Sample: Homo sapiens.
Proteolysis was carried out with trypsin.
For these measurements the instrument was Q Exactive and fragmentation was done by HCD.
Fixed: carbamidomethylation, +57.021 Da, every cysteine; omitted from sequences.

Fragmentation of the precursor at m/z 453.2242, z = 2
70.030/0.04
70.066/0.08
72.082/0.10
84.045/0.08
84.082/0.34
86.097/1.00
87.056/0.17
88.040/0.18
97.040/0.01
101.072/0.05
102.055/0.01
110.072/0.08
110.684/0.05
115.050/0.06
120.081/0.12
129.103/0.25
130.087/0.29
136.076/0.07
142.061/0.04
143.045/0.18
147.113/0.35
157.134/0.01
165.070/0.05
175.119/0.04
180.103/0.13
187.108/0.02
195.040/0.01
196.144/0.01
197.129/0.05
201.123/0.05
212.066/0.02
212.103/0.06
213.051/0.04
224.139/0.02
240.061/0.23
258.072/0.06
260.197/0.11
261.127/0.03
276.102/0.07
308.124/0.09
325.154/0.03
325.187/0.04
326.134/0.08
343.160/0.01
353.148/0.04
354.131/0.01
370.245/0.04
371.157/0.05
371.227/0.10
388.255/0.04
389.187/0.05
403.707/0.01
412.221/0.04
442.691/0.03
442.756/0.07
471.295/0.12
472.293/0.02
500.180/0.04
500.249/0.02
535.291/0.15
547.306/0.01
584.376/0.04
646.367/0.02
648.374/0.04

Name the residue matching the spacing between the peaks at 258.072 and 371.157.
The distance between the peaks is 113.085, which fits the residue mass of leucine or isoleucine (L/I), 113.084.

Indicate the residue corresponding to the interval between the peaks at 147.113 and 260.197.
Taking the difference yields 113.084, in agreement with leucine or isoleucine (L/I), residue mass 113.084.

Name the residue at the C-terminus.
It is lysine (K).

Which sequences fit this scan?
(fo)-NDLM(ox)QLK, high, 85% or another sequence or form, very low, 15%

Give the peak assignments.
- 84.045: immonium Q-NH3
- 84.082: immonium K-NH3
- 86.097: immonium L/I
- 87.056: immonium N
- 88.040: immonium D
- 101.072: immonium Q
- 115.050: a1
- 129.103: y1-H2O
- 130.087: y1-NH3
- 143.045: b1
- 147.113: y1
- 240.061: b2-H2O
- 258.072: b2
- 260.197: y2
- 261.127: int LM(ox)
- 276.102: int M(ox)Q
- 343.160: a3
- 353.148: b3-H2O
- 354.131: b3-NH3
- 370.245: y3-H2O
- 371.157: b3
- 371.227: y3-NH3
- 388.255: y3
- 389.187: int LM(ox)Q
- 471.295: y4-CH4SO
- 500.180: b4-H2O
- 535.291: y4
- 584.376: y5-CH4SO
- 648.374: y5

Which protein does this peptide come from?
Calcium-binding and coiled-coil domain-containing protein 1 (CALCOCO1, Q9P1Z2), residues 161 to 167.

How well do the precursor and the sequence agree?
m/z calculated: 453.2235. Resulting error: +1.6 ppm.